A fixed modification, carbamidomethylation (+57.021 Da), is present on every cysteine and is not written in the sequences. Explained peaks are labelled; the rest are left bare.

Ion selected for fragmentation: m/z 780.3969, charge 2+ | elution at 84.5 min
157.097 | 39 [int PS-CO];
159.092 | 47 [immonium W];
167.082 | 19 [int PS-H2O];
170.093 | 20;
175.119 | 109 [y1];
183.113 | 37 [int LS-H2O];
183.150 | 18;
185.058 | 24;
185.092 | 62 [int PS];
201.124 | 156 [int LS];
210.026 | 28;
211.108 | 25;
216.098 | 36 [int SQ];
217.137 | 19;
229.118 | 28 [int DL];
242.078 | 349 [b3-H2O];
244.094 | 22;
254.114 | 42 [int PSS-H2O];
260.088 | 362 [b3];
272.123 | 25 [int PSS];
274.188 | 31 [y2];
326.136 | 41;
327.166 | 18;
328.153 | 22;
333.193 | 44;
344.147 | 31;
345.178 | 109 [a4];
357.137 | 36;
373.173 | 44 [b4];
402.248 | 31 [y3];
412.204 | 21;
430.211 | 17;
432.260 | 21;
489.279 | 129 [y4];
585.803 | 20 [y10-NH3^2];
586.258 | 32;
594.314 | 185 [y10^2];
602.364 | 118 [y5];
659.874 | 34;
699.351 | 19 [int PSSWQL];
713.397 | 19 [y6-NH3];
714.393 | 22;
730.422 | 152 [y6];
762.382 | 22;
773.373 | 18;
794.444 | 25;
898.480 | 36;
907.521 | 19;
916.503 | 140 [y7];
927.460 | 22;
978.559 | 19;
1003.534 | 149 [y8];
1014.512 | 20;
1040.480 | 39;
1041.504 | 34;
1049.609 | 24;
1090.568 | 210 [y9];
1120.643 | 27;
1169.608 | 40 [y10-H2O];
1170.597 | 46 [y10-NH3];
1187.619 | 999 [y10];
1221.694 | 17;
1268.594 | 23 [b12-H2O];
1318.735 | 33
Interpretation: GSDLPSSWQLSQVR (confident, 99%)
Chemical formula: C67H106N20O23 | Calculated monoisotopic mass: 1558.7740 Da | Precursor mass error: +3.4 ppm | Intensity explained: 82% | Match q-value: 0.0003 | Residues the ladder does not order: G1-D3

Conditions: The sample was prepared from Bombyx mori. Protein digestion was performed with trypsin. Note that the data were acquired on Orbitrap Exploris 480 with HCD fragmentation.